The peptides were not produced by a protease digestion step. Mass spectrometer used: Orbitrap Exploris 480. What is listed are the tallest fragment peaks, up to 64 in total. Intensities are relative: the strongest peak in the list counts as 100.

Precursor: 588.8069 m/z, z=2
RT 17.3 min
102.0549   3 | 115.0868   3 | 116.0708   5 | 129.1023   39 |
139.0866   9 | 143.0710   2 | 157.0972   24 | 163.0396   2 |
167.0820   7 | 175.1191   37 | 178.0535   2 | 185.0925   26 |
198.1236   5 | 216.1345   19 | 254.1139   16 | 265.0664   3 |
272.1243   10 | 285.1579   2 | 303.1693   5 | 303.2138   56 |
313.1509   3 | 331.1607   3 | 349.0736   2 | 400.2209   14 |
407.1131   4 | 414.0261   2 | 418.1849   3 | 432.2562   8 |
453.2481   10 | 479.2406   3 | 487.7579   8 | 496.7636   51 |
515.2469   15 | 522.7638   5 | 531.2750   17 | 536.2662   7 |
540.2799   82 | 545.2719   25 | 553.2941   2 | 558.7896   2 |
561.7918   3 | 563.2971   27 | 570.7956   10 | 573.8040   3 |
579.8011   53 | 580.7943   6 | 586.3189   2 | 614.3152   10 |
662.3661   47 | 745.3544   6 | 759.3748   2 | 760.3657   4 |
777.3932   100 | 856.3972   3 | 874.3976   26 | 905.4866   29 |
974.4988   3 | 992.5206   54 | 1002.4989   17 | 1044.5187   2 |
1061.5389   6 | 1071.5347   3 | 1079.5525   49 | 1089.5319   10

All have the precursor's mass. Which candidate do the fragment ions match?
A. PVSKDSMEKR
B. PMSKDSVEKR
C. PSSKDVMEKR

PSSKDVMEKR, candidate C.

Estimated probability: 99%
Annotation: immonium E (102.0549), a(2) (157.0972), b(2)-H2O (167.0820), y(1) (175.1191), b(2) (185.0925), internal SK-H2O (198.1236), internal SK (216.1345), b(3)-H2O (254.1139), b(3) (272.1243), internal SSK-H2O (285.1579), internal SSK (303.1693), y(2) (303.2138), internal SKD-H2O (313.1509), internal SKD (331.1607), b(4) (400.2209), y(3) (432.2562), y(7) 2+ (453.2481), y(8)-H2O 2+ (487.7579), y(8) 2+ (496.7636), b(5) (515.2469), y(9)-H2O 2+ (531.2750), y(9) 2+ (540.2799), y(4) (563.2971), precursor-H2O 2+ (579.8011), a(6) (586.3189), b(6) (614.3152), y(5) (662.3661), b(7) (745.3544), y(6)-NH3 (760.3657), y(6) (777.3932), b(8) (874.3976), y(7) (905.4866), a(9) (974.4988), y(8) (992.5206), b(9) (1002.4989), y(9)-H2O (1061.5389), y(9) (1079.5525)